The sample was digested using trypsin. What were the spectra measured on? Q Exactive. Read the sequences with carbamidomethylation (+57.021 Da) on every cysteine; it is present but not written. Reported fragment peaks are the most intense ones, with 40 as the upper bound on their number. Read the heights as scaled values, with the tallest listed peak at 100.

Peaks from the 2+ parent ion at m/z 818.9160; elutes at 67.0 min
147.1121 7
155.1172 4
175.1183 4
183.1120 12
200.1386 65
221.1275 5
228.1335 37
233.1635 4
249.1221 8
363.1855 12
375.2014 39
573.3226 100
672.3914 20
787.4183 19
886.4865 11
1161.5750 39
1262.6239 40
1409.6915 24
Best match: NLFTGW[+31.9898]VDVPLSEK
P(correct): 90%
Elemental formula: C75H113N17O24
Monoisotopic mass: 1635.8144 Da
Precursor mass error: +1.8 ppm
Explained intensity: 86%
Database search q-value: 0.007
Neutral mass: 1635.817 Da
Residues whose order the peaks leave open: N1-L2, T4-W6, P10-L11, S12-E13
Fragment matches: [(147.1121, "y1"), (363.1855, "y3"), (573.3226, "y5"), (672.3914, "y6"), (787.4183, "y7"), (886.4865, "y8"), (1262.6239, "y11"), (1409.6915, "y12"), (228.1335, "b2"), (375.2014, "b3"), (200.1386, "a2"), (221.1275, "internal FT-28"), (249.1221, "internal FT")]